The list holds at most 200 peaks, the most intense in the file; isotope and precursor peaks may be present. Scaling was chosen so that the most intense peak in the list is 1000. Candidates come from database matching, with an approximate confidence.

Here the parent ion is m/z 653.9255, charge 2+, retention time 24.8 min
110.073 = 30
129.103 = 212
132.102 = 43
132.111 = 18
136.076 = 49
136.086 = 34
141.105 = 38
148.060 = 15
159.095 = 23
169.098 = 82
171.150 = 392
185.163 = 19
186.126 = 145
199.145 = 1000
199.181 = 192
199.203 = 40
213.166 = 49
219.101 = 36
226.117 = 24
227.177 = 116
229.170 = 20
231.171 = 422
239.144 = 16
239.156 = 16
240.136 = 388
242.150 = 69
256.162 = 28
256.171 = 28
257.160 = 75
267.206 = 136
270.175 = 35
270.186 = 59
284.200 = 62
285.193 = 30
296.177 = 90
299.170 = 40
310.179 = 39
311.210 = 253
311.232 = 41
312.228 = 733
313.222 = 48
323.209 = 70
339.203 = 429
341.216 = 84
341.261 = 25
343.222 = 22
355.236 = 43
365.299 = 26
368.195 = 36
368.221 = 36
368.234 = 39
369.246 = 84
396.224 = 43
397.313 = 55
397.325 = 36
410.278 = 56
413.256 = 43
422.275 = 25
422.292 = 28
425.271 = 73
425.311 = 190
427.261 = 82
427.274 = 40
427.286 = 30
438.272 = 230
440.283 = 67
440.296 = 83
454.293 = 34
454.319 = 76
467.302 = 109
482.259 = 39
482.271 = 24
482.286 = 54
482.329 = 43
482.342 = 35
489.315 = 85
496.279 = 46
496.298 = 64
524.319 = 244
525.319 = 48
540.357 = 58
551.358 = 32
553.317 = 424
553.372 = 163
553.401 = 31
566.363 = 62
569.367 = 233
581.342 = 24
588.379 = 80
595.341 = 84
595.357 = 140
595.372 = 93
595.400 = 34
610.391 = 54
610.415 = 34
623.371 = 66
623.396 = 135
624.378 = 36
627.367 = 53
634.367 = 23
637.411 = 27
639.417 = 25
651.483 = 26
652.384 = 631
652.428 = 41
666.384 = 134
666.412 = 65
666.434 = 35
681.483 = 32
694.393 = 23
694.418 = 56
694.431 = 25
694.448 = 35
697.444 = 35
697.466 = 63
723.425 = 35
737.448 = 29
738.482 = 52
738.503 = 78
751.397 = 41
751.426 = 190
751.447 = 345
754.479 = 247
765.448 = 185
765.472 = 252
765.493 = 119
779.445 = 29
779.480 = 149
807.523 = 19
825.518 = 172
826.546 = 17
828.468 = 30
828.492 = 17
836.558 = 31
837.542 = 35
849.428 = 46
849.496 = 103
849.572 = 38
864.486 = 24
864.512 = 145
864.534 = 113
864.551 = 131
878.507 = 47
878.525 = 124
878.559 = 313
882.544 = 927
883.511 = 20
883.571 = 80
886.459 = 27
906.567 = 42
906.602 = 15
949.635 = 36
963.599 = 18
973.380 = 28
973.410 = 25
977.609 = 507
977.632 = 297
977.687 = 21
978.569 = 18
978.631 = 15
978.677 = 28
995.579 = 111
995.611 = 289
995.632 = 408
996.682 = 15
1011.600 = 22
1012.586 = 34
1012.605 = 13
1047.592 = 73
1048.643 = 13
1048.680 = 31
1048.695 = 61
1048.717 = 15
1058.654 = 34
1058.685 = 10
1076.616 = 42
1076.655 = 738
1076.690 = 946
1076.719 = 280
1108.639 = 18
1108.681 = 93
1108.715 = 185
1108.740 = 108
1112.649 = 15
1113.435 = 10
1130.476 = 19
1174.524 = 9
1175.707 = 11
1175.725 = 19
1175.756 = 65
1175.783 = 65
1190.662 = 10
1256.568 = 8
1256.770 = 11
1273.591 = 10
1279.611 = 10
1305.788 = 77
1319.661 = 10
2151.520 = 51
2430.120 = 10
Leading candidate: VVIIGAGKPAAVVL
Confidence: secure
Close rivals: none in contention
PTMs: none
Elemental formula: C62H111N15O15
Monoisotopic mass: 1305.8384 Da
Precursor mass error: -1.5 ppm
Explained intensity: 44%
Bond coverage: 11 of 13
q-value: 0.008
Measured neutral mass: 1305.836 Da
Order not fixed by the main ion series: P9-A10
Peak labels:
- 132.102: y1
- 231.171: y2
- 569.367: y6
- 697.466: y7
- 754.479: y8
- 825.518: y9
- 413.256: y9++
- 882.544: y10
- 995.632: y11
- 1108.715: y12
- 199.145: b2
- 312.228: b3
- 425.311: b4
- 482.329: b5
- 553.372: b6
- 610.391: b7
- 738.482: b8
- 906.567: b10
- 977.609: b11
- 489.315: b11++
- 1076.690: b12
- 1175.756: b13
- 588.379: b13++
- 737.448: y8-NH3
- 1058.685: b12-H2O
- 171.150: a2
- 1048.695: a12
- 169.098: PA internal
- 199.181: II-CO internal
- 227.177: II internal
- 240.136: PAA internal
- 242.150: IGA internal
- 257.160: AGK internal
- 299.170: IGAG internal
- 339.203: PAAV internal
- 341.216: AAVV internal
- 355.236: IIGA internal
- 438.272: PAAVV internal

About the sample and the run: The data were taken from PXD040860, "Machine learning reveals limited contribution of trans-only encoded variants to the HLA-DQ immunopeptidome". Organism of origin: Homo sapiens. Conditions of this sample: run type: fraction series; strain: IHW09090; material: HLA-homozygous B lymphoblastoid cells; medium: RPMI with 15% fetal bovine serum and sodium pyruvate; extract: HLA-DQ-bound peptides (SPVL3 antibody affinity eluate); fraction: RP-HPLC fraction 23. The peptides were analyzed without enzymatic digestion. Acquisition was done on TripleTOF 5600.